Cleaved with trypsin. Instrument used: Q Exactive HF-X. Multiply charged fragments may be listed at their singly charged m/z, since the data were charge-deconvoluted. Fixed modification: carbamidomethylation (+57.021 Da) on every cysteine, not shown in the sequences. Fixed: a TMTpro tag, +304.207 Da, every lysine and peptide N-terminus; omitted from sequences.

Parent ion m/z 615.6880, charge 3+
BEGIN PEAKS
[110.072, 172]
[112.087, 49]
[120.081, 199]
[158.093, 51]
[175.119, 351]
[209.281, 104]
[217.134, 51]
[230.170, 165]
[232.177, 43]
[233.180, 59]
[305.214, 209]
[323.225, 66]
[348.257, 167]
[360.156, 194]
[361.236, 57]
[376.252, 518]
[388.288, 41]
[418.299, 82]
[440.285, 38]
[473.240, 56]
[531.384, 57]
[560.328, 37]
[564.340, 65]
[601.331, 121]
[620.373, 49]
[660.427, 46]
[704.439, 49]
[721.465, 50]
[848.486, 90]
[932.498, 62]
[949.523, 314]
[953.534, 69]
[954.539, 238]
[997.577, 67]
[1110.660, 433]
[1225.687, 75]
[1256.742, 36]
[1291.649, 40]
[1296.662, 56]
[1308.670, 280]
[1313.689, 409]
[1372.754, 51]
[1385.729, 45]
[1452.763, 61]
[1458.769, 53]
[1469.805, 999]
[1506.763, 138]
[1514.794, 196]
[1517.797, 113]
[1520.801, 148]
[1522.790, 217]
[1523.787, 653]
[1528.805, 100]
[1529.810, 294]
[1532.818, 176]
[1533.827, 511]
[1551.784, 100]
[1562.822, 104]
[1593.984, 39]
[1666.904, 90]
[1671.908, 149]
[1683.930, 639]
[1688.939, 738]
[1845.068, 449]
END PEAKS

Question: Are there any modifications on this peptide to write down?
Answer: None.

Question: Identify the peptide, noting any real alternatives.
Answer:
#1 APFDLFENRK (confident, 99%)

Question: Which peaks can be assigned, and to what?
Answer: y3 = 721.47; y3++ = 361.24; y5 = 997.58; y6 = 1110.66; y7 = 1225.69; y8 = 1372.75; y9 = 1469.81; b1 = 376.25; b3 = 620.37; b5 = 848.49; y3-NH3 = 704.44; a1 = 348.26; PFD internal = 360.16; PFDL internal = 473.24; immonium R-NH3 = 112.09; immonium F = 120.08; tag ion = 305.21

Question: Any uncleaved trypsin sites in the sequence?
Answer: 1 in total, after R9.

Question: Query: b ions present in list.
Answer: b1, b3 and b5.